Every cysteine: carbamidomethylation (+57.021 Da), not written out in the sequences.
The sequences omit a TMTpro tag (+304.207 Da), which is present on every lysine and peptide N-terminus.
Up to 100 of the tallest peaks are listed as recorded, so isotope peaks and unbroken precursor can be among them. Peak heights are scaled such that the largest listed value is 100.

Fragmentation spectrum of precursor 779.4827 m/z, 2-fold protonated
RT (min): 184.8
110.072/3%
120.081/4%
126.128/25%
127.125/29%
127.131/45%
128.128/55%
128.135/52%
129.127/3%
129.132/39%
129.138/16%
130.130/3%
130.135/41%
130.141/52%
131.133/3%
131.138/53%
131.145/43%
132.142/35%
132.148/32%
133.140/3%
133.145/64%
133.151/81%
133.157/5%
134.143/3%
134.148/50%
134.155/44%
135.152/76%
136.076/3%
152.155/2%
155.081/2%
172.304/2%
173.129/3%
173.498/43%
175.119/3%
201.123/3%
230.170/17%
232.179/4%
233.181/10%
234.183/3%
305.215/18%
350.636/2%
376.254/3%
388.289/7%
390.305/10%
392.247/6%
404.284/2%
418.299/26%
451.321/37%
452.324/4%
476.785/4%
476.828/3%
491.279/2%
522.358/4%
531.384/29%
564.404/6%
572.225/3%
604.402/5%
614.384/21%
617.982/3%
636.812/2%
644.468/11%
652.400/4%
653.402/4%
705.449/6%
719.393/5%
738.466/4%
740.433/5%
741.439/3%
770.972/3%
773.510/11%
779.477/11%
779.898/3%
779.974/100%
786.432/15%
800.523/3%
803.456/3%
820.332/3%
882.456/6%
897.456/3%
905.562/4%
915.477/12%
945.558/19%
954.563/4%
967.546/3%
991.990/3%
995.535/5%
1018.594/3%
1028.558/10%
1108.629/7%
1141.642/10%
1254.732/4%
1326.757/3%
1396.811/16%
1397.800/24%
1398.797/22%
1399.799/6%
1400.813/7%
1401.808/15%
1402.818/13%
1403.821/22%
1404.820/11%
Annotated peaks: y1 +K = 451.321; y2 +A = 522.358; y3 +M = 653.402; y4 +S = 740.433; y6 +TL = 954.563; b1 +S = 392.247; b3 +IV = 604.402; b4 +T = 705.449; b6 +LS = 905.562; b5-H2O = 800.523; b7-H2O = 1018.594; prec-NH3++ = 770.972; prec++ = 779.477; whole tag = 305.215; reporter = 126.128; reporter = 127.125; reporter = 127.131; reporter = 128.128; reporter = 128.135; reporter = 129.127; reporter = 129.132; reporter = 129.138; reporter = 130.130; reporter = 130.135; reporter = 130.141; reporter = 131.133; reporter = 131.138; reporter = 131.145; reporter = 132.142; reporter = 132.148; reporter = 133.140; reporter = 133.145; reporter = 133.151; reporter = 133.157; reporter = 134.143; reporter = 134.148; reporter = 134.155; reporter = 135.152; y1 M+1 = 452.324; y4 M+1 = 741.439
Top candidate: SIVTLSMAK - high
Elemental formula: C57[13C]14H126N12[15N]4O19S | Calculated monoisotopic mass: 1556.9457 Da | Error: +3.3 ppm | Cleavages seen: 7 of 8 | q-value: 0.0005 | Protein match: HEAT repeat-containing protein 5B (Heatr5b, Q8C547) | Observed mass: 1556.951 Da | Order taken from the database: I2-V3
Likely also present: LLIEGDYK (2+), giving b2 = 531.384; y2 = 614.384; b3 = 644.468; b4 = 773.510; y4 = 786.432; y5 = 915.477; b6 = 945.558; y6 = 1028.558; b7 = 1108.629; y7 = 1141.642

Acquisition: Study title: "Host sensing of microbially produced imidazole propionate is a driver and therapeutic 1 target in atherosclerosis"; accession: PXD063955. The biological source of the sample is Mus musculus. Protease for the digest: trypsin. Which instrument and fragmentation? Orbitrap Fusion and HCD.